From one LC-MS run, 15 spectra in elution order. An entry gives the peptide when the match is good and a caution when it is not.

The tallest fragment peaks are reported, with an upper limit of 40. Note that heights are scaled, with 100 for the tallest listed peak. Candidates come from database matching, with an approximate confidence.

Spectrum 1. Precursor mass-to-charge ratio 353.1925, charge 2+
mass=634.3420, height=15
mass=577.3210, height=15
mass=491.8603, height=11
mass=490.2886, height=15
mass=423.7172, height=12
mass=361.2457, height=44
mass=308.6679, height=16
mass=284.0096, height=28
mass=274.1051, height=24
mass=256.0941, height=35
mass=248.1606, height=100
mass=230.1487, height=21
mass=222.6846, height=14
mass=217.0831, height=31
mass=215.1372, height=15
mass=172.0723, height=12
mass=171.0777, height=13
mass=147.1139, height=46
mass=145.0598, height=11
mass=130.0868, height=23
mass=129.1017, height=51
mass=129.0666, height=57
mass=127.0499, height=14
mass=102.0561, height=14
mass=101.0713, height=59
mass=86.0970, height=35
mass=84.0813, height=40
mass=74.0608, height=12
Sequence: AGSEITK, very high, 99%
Modifications: none
Chemical formula: C29H52N8O12
Backbone bonds with an ion: 6 of 6
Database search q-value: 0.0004
Observed mass: 704.370 Da
Fragment matches: {"y1": 147.1139, "y2": 248.1606, "y3": 361.2457, "y4": 490.2886, "y5": 577.3210, "y6": 634.3420, "b2": 129.0666, "y1-H2O": 129.1017, "y1-NH3": 130.0868, "y2-H2O": 230.1487, "y6-H2O^2+": 308.6679, "a2": 101.0713, "GS-H2O internal": 127.0499, "GS internal": 145.0598, "SE internal": 217.0831, "GSE-H2O internal": 256.0941, "GSE internal": 274.1051, "imm T": 74.0608, "imm K-NH3": 84.0813, "imm L/I": 86.0970, "imm E": 102.0561}

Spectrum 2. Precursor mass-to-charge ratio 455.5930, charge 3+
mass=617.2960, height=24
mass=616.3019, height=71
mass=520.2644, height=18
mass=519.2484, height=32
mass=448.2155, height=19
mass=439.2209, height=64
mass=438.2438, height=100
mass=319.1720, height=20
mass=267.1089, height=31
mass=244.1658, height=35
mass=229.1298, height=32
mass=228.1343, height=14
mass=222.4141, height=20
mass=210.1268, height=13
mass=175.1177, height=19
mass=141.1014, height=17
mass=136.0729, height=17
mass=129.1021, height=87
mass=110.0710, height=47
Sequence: KLHELKPAEGSR, high, 90%
Modifications: none
Chemical formula: C59H101N19O18
Backbone bonds with an ion: 5 of 11
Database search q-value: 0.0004
Observed mass: 1363.757 Da
Fragment matches: {"y1": 175.1177, "y3": 319.1720, "y4": 448.2155, "y5": 519.2484, "y6": 616.3019, "imm H": 110.0710}

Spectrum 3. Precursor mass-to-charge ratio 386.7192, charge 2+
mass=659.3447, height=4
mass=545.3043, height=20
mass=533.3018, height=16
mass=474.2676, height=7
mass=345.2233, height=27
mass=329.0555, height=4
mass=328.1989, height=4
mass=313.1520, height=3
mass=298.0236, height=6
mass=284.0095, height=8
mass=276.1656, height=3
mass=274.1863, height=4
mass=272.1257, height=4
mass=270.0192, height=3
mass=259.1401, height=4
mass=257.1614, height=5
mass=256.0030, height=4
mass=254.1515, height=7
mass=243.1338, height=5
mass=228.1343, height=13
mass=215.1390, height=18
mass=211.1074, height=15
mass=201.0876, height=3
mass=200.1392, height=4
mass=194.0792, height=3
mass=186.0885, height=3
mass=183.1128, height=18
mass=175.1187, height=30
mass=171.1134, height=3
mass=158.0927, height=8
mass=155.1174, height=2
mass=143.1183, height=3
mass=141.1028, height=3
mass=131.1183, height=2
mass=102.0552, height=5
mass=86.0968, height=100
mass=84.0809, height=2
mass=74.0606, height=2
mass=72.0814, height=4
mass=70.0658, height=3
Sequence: LNAEAVR, very high, 99%
Modifications: none
Chemical formula: C32H57N11O11
Backbone bonds with an ion: 6 of 6
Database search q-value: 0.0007
Observed mass: 771.424 Da
Fragment matches: {"y1": 175.1187, "y2": 274.1863, "y3": 345.2233, "y4": 474.2676, "y5": 545.3043, "y6": 659.3447, "b2": 228.1343, "y1-NH3": 158.0927, "y2-NH3": 257.1614, "y3-NH3": 328.1989, "b2-NH3": 211.1074, "a2": 200.1392, "AV-CO internal": 143.1183, "AV internal": 171.1134, "NA internal": 186.0885, "AE internal": 201.0876, "AEA internal": 272.1257, "imm V": 72.0814, "imm L/I": 86.0968, "imm E": 102.0552}

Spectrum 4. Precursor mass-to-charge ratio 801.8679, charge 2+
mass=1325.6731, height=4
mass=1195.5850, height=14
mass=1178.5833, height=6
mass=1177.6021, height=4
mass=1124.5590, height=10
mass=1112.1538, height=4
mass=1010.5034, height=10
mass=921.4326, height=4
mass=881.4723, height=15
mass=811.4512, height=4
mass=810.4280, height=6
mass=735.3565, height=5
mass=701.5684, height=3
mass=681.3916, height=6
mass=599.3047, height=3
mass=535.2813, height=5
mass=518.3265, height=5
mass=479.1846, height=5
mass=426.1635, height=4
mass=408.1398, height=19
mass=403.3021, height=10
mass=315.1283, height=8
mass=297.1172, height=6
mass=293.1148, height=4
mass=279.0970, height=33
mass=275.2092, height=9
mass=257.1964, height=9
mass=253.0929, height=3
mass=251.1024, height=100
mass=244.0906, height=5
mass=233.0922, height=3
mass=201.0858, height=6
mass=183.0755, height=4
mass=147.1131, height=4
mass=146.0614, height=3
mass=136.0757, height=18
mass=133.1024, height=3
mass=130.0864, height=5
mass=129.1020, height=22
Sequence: DYEANEAEYDKKK, very high, 99%
Modifications: none
Chemical formula: C69H103N17O27
Backbone bonds with an ion: 11 of 12
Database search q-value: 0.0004
Observed mass: 1601.721 Da
Fragment matches: {"y1": 147.1131, "y2": 275.2092, "y3": 403.3021, "y4": 518.3265, "y5": 681.3916, "y6": 810.4280, "y7": 881.4723, "y8": 1010.5034, "y9": 1124.5590, "y10": 1195.5850, "b2": 279.0970, "b3": 408.1398, "b4": 479.1846, "y1-H2O": 129.1020, "y1-NH3": 130.0864, "y2-H2O": 257.1964, "y10-H2O": 1177.6021, "y10-NH3": 1178.5833, "y12-H2O^2+": 735.3565, "a2": 251.1024, "EA-H2O internal": 183.0755, "EA internal": 201.0858, "NE internal": 244.0906, "YE internal": 293.1148, "EAN-H2O internal": 297.1172, "EAN internal": 315.1283, "imm Y": 136.0757}

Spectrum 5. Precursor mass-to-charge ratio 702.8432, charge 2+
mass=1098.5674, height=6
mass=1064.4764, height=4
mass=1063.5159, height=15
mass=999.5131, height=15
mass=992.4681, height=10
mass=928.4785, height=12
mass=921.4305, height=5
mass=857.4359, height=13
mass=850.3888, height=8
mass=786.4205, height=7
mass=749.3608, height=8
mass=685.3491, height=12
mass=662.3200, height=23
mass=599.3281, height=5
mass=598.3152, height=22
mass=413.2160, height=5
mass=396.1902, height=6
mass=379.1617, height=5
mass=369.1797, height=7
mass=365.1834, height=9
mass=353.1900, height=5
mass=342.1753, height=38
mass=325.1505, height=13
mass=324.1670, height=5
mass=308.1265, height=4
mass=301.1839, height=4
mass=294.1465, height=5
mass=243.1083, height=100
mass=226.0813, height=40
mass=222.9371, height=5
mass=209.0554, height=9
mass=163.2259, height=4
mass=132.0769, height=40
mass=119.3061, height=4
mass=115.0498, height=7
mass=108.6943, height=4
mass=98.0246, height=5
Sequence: NQVAAATSPAEAM(+15.99)K, very high, 99%
Modifications: oxidation on M13
Chemical formula: C57H97N17O22S
Backbone bonds with an ion: 8 of 13
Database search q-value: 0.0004
Observed mass: 1403.672 Da
Fragment matches: {"y2": 294.1465, "y3": 365.1834, "y6": 662.3200, "y8": 850.3888, "y9": 921.4305, "y10": 992.4681, "y11": 1063.5159, "b2": 243.1083, "b3": 342.1753, "b4": 413.2160, "y3-CH4SO": 301.1839, "y6-CH4SO": 598.3152, "y7-CH4SO": 685.3491, "y9-CH4SO": 857.4359, "y11-CH4SO": 999.5131, "b2-NH3": 226.0813, "b3-H2O": 324.1670, "b3-NH3": 325.1505, "b4-NH3": 396.1902}

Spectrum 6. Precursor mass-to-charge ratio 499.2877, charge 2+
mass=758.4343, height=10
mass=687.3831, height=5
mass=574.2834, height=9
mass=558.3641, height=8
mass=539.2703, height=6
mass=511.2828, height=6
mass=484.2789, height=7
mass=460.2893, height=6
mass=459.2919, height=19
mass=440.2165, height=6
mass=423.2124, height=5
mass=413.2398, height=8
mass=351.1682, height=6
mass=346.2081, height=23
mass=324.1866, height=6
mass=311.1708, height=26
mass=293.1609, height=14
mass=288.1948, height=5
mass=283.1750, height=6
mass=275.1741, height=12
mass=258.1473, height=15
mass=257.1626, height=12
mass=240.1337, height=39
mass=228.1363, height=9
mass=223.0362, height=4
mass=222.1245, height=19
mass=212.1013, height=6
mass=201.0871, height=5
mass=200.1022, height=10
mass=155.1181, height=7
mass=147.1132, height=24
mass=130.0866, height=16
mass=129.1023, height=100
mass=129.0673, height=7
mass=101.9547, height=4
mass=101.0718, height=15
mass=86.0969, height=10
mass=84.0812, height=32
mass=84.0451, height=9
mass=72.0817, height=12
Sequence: (-17.03)-QKAEVLAQK, very high, 99%
Modifications: cyclisation to pyroglutamate on the N-terminus
Chemical formula: C44H76N12O14
Backbone bonds with an ion: 7 of 8
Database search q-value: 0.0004
Observed mass: 996.561 Da
Fragment matches: {"y1": 147.1132, "y2": 275.1741, "y3": 346.2081, "y4": 459.2919, "y5": 558.3641, "y7": 758.4343, "b2": 240.1337, "b3": 311.1708, "b4": 440.2165, "y1-H2O": 129.1023, "y1-NH3": 130.0866, "y2-H2O": 257.1626, "y2-NH3": 258.1473, "b2-H2O": 222.1245, "b3-H2O": 293.1609, "b4-NH3^2+": 212.1013, "a1": 84.0451, "a3": 283.1750, "AQ internal": 200.1022, "AE internal": 201.0871, "AEVL internal": 413.2398, "imm V": 72.0817, "imm K-NH3": 84.0812, "imm L/I": 86.0969, "imm Q": 101.0718}

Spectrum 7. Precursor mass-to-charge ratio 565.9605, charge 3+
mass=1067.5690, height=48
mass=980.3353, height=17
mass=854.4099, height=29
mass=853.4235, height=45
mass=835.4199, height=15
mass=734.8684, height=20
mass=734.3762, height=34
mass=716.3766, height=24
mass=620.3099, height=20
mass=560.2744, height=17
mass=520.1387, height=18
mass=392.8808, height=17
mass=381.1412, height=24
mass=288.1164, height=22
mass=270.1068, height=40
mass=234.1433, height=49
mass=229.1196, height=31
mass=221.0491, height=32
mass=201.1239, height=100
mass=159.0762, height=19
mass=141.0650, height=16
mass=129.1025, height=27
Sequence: VEGTEITLHRPNDSK, high, 90%
Modifications: none
Chemical formula: C71H118N22O26
Backbone bonds with an ion: 6 of 14
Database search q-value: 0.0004
Observed mass: 1694.860 Da
Fragment matches: {"y2": 234.1433, "y5": 560.2744, "y6": 716.3766, "y7": 853.4235, "y9": 1067.5690, "y13^2+": 734.3762, "b2": 229.1196, "y1-H2O": 129.1025, "y7-H2O": 835.4199, "a2": 201.1239, "GT-H2O internal": 141.0650, "GT internal": 159.0762}

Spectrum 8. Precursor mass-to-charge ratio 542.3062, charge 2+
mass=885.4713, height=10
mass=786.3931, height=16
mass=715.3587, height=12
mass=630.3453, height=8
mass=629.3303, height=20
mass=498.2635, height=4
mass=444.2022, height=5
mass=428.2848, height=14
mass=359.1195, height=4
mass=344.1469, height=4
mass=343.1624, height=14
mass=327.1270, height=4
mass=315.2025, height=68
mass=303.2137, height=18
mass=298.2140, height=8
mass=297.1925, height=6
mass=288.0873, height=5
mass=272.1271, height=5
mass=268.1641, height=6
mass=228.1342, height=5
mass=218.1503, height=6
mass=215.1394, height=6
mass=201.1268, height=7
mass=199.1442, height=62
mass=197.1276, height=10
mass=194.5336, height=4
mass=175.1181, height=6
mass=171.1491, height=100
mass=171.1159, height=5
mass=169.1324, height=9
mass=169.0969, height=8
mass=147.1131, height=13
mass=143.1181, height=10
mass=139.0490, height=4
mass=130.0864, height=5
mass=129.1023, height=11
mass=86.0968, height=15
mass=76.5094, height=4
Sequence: VVVAGDDLPAK, very high, 99%
Modifications: none
Chemical formula: C48H82N12O16
Backbone bonds with an ion: 7 of 10
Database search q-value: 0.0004
Observed mass: 1082.598 Da
Fragment matches: {"y1": 147.1131, "y2": 218.1503, "y3": 315.2025, "y4": 428.2848, "y7": 715.3587, "y8": 786.3931, "y9": 885.4713, "b2": 199.1442, "b3": 298.2140, "y1-H2O": 129.1023, "y1-NH3": 130.0864, "y2-NH3": 201.1268, "y3-H2O": 297.1925, "a2": 171.1491, "PA internal": 169.0969, "VAG internal": 228.1342, "VAGD internal": 343.1624, "DDL internal": 344.1469, "AGDD internal": 359.1195, "imm L/I": 86.0968}

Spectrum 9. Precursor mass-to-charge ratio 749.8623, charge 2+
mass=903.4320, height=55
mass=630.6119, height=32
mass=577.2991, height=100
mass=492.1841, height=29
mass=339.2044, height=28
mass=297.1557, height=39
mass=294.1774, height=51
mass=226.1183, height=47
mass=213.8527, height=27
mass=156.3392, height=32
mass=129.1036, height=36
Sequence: LPQAGEPNDPADFK, high, 90%
Modifications: none
Chemical formula: C66H99N17O23
Backbone bonds with an ion: 4 of 13
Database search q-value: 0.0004
Observed mass: 1497.710 Da
Fragment matches: {"y2": 294.1774, "y5": 577.2991, "y8": 903.4320, "b3": 339.2044, "y1-H2O": 129.1036, "PQ internal": 226.1183, "PQA internal": 297.1557}

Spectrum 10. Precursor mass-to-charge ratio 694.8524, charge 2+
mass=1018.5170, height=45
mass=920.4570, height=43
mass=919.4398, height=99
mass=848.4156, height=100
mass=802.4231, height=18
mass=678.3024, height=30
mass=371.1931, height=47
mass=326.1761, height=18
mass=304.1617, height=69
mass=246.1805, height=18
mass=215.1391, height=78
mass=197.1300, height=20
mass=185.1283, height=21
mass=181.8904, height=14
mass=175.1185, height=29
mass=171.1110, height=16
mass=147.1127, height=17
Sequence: ADLAVAGISATDER, high, 90%
Modifications: none
Chemical formula: C57H97N17O23
Backbone bonds with an ion: 6 of 13
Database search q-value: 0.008
Observed mass: 1387.690 Da
Fragment matches: {"y1": 175.1185, "y2": 304.1617, "y6": 678.3024, "y8": 848.4156, "y9": 919.4398, "y10": 1018.5170, "b4": 371.1931, "AV internal": 171.1110, "LA internal": 185.1283}

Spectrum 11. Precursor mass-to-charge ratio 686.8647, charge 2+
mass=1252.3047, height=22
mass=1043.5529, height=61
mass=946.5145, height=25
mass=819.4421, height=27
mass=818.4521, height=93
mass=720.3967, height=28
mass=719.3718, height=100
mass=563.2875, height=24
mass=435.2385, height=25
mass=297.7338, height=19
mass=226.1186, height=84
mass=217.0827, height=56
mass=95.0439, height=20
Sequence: TDLPQVGVQPYR, very high, 99%
Modifications: none
Chemical formula: C61H97N17O19
Backbone bonds with an ion: 7 of 11
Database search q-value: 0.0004
Observed mass: 1371.715 Da
Fragment matches: {"y3": 435.2385, "y4": 563.2875, "y6": 719.3718, "y7": 818.4521, "y8": 946.5145, "y9": 1043.5529, "b2": 217.0827, "PQ internal": 226.1186}

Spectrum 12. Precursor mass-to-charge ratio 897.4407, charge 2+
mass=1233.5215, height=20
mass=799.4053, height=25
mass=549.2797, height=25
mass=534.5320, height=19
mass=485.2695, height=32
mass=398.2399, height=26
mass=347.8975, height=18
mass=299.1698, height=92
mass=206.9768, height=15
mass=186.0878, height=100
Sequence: ANLVVSEAFANEGPTM(+15.99)K, high, 90%
Modifications: oxidation on M16
Chemical formula: C77H124N20O27S
Backbone bonds with an ion: 4 of 16
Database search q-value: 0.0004
Observed mass: 1792.867 Da
Fragment matches: {"y5": 549.2797, "b2": 186.0878, "b3": 299.1698, "b4": 398.2399, "y5-CH4SO": 485.2695}

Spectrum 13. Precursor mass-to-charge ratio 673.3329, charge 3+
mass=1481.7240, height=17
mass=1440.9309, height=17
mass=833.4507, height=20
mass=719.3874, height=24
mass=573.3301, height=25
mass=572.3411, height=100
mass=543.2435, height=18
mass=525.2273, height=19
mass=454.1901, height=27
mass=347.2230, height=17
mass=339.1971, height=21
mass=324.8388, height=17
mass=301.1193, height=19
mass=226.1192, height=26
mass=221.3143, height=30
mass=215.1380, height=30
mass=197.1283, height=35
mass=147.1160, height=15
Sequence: ELNDALTNENANFPQLSK, low, 60%
Observed mass: 2016.977 Da
Fragment matches: {"y3": 347.2230, "y5": 572.3411, "y7": 833.4507, "b5": 543.2435, "b4-H2O": 454.1901, "b5-H2O": 525.2273, "a2": 215.1380, "PQ internal": 226.1192}

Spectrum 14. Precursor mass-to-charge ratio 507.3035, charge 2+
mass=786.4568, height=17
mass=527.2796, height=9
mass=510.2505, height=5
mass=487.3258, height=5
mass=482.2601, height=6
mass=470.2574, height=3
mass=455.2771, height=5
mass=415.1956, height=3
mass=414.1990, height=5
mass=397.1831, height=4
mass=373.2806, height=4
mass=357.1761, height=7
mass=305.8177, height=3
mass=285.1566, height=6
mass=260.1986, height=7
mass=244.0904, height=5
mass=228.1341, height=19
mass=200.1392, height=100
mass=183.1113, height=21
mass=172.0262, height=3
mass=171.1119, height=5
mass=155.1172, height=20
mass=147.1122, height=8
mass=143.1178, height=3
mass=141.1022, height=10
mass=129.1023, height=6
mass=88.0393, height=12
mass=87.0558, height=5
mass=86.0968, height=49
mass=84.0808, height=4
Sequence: NIGLENLLK, very high, 99%
Modifications: none
Chemical formula: C45H80N12O14
Backbone bonds with an ion: 6 of 8
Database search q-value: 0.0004
Observed mass: 1012.592 Da
Fragment matches: {"y1": 147.1122, "y2": 260.1986, "y3": 373.2806, "y4": 487.3258, "y7": 786.4568, "b2": 228.1341, "b3": 285.1566, "b5": 527.2796, "y1-H2O": 129.1023, "b5-NH3": 510.2505, "a1": 87.0558, "a2": 200.1392, "IG-CO internal": 143.1178, "IG internal": 171.1119, "EN internal": 244.0904, "LEN internal": 357.1761, "GLEN internal": 414.1990, "LENL internal": 470.2574, "imm K-NH3": 84.0808, "imm L/I": 86.0968}

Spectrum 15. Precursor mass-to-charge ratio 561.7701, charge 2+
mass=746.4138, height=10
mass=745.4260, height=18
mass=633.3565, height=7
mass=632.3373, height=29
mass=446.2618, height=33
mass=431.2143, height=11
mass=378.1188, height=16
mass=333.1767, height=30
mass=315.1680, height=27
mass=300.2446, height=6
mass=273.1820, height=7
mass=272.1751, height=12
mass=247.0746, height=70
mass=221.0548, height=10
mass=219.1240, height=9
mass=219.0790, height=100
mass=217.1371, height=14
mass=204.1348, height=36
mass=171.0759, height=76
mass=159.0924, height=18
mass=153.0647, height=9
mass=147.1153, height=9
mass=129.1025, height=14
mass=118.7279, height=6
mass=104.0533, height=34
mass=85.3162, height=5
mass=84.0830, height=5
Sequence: DMMLWLEGK, very high, 99%
Modifications: none
Chemical formula: C50H79N11O14S2
Backbone bonds with an ion: 7 of 8
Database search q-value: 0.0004
Observed mass: 1121.526 Da
Fragment matches: {"y1": 147.1153, "y2": 204.1348, "y3": 333.1767, "y4": 446.2618, "y5": 632.3373, "y6": 745.4260, "b2": 247.0746, "b3": 378.1188, "y1-H2O": 129.1025, "y3-H2O": 315.1680, "a2": 219.0790, "MLW internal": 431.2143, "imm M": 104.0533, "imm W": 159.0924}

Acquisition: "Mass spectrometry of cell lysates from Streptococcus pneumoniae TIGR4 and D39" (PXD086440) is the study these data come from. The study's record names Streptococcus pneumoniae TIGR4 and Streptococcus pneumoniae D39. Filtered lysates separated on Superdex 75 SEC; fractions 4-5 concentrated (10 kDa cutoff), run on 12% SDS-PAGE, Coomassie-stained bands excised and trypsin-digested; LC-MS/MS on Q Exactive HF. Digestion was done with trypsin. Peptides were fragmented with HCD and the spectra were recorded on Q Exactive HF.